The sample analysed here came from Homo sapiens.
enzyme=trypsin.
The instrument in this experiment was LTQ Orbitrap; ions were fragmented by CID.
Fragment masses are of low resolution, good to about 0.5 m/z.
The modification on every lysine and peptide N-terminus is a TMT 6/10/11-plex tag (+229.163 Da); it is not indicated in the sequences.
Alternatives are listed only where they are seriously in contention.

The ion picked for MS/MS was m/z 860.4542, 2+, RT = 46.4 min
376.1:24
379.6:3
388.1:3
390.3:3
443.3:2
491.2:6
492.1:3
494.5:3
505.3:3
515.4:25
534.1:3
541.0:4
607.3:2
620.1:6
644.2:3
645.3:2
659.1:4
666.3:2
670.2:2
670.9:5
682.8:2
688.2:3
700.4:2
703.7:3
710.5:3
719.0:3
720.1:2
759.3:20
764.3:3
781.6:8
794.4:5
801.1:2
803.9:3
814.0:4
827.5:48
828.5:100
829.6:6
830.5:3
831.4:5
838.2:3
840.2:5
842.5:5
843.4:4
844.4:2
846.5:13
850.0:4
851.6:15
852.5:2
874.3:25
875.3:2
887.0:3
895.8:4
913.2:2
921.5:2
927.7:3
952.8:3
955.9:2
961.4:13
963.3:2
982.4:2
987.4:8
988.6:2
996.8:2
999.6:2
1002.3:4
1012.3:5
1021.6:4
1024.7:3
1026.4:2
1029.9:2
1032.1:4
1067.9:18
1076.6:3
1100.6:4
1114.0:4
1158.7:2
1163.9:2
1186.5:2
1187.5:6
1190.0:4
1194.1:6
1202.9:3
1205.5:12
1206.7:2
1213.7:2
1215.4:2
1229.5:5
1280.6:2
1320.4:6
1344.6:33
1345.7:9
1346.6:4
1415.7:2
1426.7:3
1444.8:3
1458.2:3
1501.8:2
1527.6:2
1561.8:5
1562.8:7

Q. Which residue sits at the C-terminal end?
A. Lysine, written K.

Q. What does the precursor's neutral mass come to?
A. 1718.894 Da, found by subtracting 1.00728 from the m/z and multiplying the difference by 2.

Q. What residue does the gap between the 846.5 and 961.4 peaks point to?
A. The gap is 114.9, which matches aspartate (D), residue mass 115.0.

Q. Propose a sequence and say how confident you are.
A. GIDEDDLLEDK
Conf.: secure

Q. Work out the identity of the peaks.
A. 376.1 = y1, 491.2 = y2, 846.5 = y5, 961.4 = y6, 1076.6 = y7, 1205.5 = y8, 515.4 = b3, 644.2 = b4, 759.3 = b5, 874.3 = b6, 987.4 = b7, 1229.5 = b9, 1344.6 = b10, 1187.5 = y8-H2O, 851.6 = prec-H2O 2+, 492.1 = y2 isotope, 875.3 = b6 isotope, 988.6 = b7 isotope, 1206.7 = y8 isotope, 1345.7 = b10 isotope